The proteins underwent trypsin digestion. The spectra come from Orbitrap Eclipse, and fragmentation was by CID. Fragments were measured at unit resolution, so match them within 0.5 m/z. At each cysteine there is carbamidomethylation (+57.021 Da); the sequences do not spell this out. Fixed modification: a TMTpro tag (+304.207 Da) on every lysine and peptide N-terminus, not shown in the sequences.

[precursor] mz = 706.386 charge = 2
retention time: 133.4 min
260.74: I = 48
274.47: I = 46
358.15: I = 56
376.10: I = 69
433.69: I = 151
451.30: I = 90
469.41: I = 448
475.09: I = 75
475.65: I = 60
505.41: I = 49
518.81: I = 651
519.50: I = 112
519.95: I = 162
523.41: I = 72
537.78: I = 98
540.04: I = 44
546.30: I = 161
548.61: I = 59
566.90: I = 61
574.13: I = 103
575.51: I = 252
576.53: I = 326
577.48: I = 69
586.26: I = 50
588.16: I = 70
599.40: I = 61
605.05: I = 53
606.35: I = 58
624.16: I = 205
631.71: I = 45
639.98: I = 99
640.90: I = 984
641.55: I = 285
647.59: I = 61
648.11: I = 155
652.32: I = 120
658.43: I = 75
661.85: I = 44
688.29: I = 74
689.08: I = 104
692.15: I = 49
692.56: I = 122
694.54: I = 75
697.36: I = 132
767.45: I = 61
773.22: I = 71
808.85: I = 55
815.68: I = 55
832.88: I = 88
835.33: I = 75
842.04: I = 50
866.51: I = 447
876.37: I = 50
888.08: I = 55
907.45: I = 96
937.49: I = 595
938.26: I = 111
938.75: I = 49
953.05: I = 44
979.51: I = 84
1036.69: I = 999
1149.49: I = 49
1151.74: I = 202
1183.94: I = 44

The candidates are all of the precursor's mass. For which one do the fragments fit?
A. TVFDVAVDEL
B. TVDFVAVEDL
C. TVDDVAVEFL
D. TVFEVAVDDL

Candidate A.

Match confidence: 99%
Peak identities:
376.10 → y3
475.09 → y4
546.30 → y5
907.45 → y8
505.41 → b2
652.32 → b3
767.45 → b4
866.51 → b5
937.49 → b6
1036.69 → b7
1151.74 → b8
358.15 → y3-H2O
697.36 → precursor-H2O++